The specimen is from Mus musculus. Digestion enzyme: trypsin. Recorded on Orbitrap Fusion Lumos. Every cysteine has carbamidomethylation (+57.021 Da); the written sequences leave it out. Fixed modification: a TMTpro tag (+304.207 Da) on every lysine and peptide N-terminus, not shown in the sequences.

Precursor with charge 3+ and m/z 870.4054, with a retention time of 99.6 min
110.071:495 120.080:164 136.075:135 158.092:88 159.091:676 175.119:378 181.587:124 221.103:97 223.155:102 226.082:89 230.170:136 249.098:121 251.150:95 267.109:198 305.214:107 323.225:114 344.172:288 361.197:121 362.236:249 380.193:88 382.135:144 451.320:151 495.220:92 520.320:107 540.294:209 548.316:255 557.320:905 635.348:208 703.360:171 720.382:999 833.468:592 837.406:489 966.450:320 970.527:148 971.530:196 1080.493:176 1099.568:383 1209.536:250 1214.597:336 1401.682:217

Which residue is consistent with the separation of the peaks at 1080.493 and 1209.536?
gap=129.043; residue=glutamate (E); residue mass=129.043

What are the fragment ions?
ion	m/z
immonium H	110.07
immonium Y	136.08
y_1-17	158.09
immonium W	159.09
y_1	175.12
int. HL-28	223.16
int. EH-18	249.10
int. HL	251.15
int. EH	267.11
intact tag	305.21
y_2-17	344.17
y_2	361.20
b_1	362.24
int. EHL	380.19
int. DEH	382.14
int. DEHL	495.22
a_2	520.32
y_4-17	540.29
b_2	548.32
y_4	557.32
b_3	635.35
y_5-17	703.36
y_5	720.38
y_6	833.47
b_5	837.41
b_6	966.45
y_7	970.53
b_7	1080.49
y_8	1099.57
b_8	1209.54
y_9	1214.60

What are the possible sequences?
GWSSDENEWDEHLYPVWR
Probability correct: 99%

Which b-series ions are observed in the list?
b1, b2, b3, b5, b6, b7 and b8.

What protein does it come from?
Transmembrane glycoprotein NMB (Gpnmb, Q99P91), residues 46 to 63.